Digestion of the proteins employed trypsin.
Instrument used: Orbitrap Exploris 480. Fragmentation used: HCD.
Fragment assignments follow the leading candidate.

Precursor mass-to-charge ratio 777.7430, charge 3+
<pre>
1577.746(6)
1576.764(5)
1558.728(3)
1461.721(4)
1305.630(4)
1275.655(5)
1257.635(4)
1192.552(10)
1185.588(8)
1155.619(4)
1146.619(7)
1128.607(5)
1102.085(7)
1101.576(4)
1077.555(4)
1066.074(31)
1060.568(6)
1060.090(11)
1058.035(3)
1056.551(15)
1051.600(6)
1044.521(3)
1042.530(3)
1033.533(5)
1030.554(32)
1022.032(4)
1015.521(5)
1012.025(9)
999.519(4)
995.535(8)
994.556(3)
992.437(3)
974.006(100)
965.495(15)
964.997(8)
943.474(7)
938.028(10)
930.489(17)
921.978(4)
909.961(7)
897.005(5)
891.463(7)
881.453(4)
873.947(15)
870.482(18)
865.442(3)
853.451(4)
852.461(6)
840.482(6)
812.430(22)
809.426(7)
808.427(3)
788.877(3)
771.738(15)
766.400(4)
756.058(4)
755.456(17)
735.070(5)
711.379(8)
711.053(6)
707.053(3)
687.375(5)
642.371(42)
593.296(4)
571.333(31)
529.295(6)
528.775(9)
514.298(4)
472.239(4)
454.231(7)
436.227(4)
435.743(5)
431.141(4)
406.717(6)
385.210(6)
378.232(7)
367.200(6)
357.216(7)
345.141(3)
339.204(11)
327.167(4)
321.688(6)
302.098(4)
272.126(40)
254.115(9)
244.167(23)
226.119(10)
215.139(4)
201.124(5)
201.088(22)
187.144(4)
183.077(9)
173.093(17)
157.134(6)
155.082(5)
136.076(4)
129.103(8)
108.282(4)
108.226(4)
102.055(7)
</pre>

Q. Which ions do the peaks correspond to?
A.
- y2, 244.17
- y5, 571.33
- y6, 642.37
- y6++, 321.69
- y7, 755.46
- y7++, 378.23
- y9, 999.52
- y10, 1056.55
- y10++, 528.78
- y11, 1185.59
- y11++, 593.30
- y14++, 809.43
- y15++, 873.95
- y16++, 930.49
- y17++, 974.01
- y18++, 1030.55
- y19++, 1066.07
- y20++, 1101.58
- b2, 201.09
- b3, 272.13
- b4, 385.21
- b5, 472.24
- b8, 870.48
- b8++, 435.74
- b9, 1033.53
- b10, 1146.62
- b11, 1275.66
- b13, 1461.72
- b14, 1576.76
- b14++, 788.88
- b19++, 1044.52
- y1-H2O, 129.10
- y15-NH3++, 865.44
- y16-NH3++, 921.98
- y17-H2O++, 965.00
- y17-NH3++, 965.50
- y18-NH3++, 1022.03
- b2-H2O, 183.08
- b3-H2O, 254.12
- b4-H2O, 367.20
- b5-H2O, 454.23
- b8-H2O, 852.46
- b8-NH3, 853.45
- b9-H2O, 1015.52
- b10-H2O, 1128.61
- b11-H2O, 1257.64
- b14-H2O, 1558.73
- a1, 102.06
- a2, 173.09
- a4, 357.22
- precursor-H2O+++, 771.74
- int IS, 201.12
- int GED, 302.10
- int EGED, 431.14
- imm. Y, 136.08
- y20++ 13C, 1102.09

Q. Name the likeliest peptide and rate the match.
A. EAAISIERYLEGEDLAGNRPK
P(correct): 0.99
Runners-up: none